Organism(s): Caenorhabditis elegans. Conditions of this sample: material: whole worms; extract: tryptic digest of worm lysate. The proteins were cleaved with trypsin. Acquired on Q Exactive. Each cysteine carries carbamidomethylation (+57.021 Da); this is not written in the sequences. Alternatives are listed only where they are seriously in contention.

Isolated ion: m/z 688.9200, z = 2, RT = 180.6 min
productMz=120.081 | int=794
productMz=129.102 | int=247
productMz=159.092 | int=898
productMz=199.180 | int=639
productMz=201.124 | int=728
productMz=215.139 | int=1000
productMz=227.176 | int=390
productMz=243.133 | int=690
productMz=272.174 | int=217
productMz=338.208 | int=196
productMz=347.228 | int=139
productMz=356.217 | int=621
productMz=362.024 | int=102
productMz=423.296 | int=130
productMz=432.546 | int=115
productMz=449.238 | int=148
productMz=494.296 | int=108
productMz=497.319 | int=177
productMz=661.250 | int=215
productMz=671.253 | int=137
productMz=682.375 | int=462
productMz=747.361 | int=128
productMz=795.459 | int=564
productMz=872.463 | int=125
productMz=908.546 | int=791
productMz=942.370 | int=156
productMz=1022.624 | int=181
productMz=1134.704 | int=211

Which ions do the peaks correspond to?
y3 +ISK (347.228) | y4 +F (494.296) | y6 +ST (682.375) | y7 +L (795.459) | y8 +L (908.546) | y10 +LI (1134.704) | b2 +EI (243.133) | b3 +L (356.217) | y1-H2O (129.102) | b3-H2O (338.208) | a2 (215.139) | int(IL-CO) (199.180) | int(LS) (201.124) | int(IL) (227.176) | int(LSTF) (449.238) | Imm-F (120.081)

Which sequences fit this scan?
EILILLSTFISK, 99%

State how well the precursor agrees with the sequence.
Since the calculated m/z is 688.9236, the error works out to -5.2 ppm.

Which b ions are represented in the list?
b2 and b3.

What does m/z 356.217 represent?
The peak at m/z 356.217 is assigned to b3, which represents the first 3 residues (EIL), charge 1+.